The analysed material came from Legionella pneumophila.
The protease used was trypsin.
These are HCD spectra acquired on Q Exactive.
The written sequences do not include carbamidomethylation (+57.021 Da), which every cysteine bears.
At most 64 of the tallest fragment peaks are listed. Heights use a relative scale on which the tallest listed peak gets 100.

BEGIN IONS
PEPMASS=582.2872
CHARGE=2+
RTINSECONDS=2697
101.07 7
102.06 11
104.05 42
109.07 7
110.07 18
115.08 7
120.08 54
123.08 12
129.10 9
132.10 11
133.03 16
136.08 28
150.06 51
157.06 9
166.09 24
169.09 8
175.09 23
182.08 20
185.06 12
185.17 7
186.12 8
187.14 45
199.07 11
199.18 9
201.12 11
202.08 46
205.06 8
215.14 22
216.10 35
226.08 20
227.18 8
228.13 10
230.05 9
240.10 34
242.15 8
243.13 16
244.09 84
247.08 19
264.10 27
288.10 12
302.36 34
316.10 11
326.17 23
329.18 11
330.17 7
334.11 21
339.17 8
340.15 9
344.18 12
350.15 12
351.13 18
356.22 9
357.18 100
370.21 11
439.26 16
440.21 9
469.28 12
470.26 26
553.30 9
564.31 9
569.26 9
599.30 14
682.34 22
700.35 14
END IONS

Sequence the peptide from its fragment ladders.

With m/z 582.2872 and charge 2+, the precursor has a neutral mass of 1162.560 Da.

Take water plus a proton (19.018) as the start and read the y series from the C-terminus:
y1 150.06: +131.04 = M
y2 264.10: +114.04 = N
y3 351.13: +87.03 = S
Last y ion to MH+: 812.44 = a gap, left open

Beginning at a proton (1.007), read the b ions from the N-terminus:
b2 244.09: +243.08 = a mass that would fit D + Q, or E + N, or G + W
b3 357.18: +113.09 = L/I
b4 470.26: +113.08 = L/I
b5 599.30: +129.04 = E
b6 700.35: +101.05 = T

Given the precursor mass, the b ion at 700.35 and the y ion at 351.13 break bonds that are 113.09 apart: L/I

From these steps alone: <gap 243.08>LLETLSNM. L stands for leucine or isoleucine, which have the same mass.

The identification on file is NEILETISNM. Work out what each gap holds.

NE weighs 243.086, for the gap of 243.08.
The whole peptide comes to 1162.554 Da, against 1162.560 measured.

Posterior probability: 0.99
Fragment ions:
mz,ion
102.06,E immonium
104.05,M immonium
150.06,y_1+
187.14,TI-CO internal
199.18,IL-CO internal
201.12,IS internal
202.08,SN internal
215.14,TI internal
216.10,a_2+
226.08,b_2-H2O+
227.18,IL internal
243.13,EI internal
244.09,b_2+
247.08,y_2-NH3+
264.10,y_2+
326.17,LET-H2O internal
329.18,a_3+
334.11,y_3-NH3+
339.17,b_3-H2O+
340.15,b_3-NH3+
344.18,LET internal
351.13,y_3+
356.22,EIL internal
357.18,b_3+
470.26,b_4+
599.30,b_5+
682.34,b_6-H2O+
700.35,b_6+